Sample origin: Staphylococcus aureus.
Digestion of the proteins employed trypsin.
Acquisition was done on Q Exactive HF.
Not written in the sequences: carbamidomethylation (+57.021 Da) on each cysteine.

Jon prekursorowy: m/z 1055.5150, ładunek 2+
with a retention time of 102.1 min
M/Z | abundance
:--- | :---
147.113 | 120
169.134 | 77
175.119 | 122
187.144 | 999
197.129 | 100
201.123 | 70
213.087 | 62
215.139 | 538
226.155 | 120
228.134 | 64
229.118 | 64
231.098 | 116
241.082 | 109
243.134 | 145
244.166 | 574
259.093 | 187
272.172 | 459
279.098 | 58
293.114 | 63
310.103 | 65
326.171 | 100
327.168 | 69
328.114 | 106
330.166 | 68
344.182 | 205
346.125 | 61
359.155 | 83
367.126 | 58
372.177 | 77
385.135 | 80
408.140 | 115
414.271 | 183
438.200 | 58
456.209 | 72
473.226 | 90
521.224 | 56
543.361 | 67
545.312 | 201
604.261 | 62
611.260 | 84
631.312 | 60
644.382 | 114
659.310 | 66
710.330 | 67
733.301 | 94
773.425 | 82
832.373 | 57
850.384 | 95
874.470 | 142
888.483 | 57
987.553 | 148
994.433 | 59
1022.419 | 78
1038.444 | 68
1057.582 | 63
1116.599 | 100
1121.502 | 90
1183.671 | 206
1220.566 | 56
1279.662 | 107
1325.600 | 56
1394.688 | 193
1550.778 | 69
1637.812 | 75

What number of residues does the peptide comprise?
Residue count: 19.

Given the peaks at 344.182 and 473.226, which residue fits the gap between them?
It works out to 129.044, which fits glutamate (E) (residue mass 129.043).

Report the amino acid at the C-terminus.
K, that is, lysine.

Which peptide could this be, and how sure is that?
#1 TLEESGVDYELTEVMGLPK, firm, 99%

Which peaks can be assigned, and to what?
147.113  y1+
187.144  a2+
197.129  b2-H2O+
201.123  internal EV-CO
213.087  internal TE-H2O
215.139  b2+
226.155  y2-H2O+
229.118  internal EV
231.098  internal TE
241.082  internal EE-H2O
243.134  internal LE
244.166  y2+
259.093  internal EE
279.098  internal DY
293.114  internal YE
326.171  b3-H2O+
328.114  internal EES-H2O
330.166  internal TEV
344.182  b3+
346.125  internal EES
359.155  internal SGVD
372.177  internal LEE
408.140  internal DYE
414.271  y4+
473.226  b4+
521.224  internal DYEL
545.312  y5+
644.382  y6+
773.425  y7+
874.470  y8+
987.553  y9+
994.433  b9+
1116.599  y10+
1279.662  y11+
1394.688  y12+
1550.778  y14+
1637.812  y15+

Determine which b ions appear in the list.
b2, b3, b4 and b9.